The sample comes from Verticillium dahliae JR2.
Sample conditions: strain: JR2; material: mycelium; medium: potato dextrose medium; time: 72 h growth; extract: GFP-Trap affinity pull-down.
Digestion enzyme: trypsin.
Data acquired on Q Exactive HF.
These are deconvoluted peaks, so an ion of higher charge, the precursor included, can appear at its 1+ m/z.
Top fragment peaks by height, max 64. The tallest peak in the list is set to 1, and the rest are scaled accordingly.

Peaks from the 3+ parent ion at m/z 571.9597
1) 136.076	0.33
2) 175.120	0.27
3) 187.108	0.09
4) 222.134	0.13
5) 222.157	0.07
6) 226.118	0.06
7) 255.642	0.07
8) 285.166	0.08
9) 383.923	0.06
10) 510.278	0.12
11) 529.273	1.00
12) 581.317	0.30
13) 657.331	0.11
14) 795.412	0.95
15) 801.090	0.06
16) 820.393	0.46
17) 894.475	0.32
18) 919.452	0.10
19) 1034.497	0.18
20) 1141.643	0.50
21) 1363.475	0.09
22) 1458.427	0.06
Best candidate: RQPQAVDVYQPQER
Estimated confidence: 99%
PTMs: none; Share of listed intensity explained: 80%; Bonds covered: 9 of 13; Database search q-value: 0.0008; Source protein: Velvet domain-containing protein (BJF96_g8878, A0AA45AHQ6); Protein positions: 179-192; Protein's organism: Verticillium dahliae; Measured neutral mass: 1712.857 Da
Interpreted peaks: 175.120 y1; 529.273 y4; 657.331 y5; 820.393 y6; 919.452 y7; 1034.497 y8; 285.166 b2; 510.278 b4; 255.642 b4^2; 581.317 b5; 795.412 b7; 894.475 b8; 226.118 QP internal; 136.076 immonium Y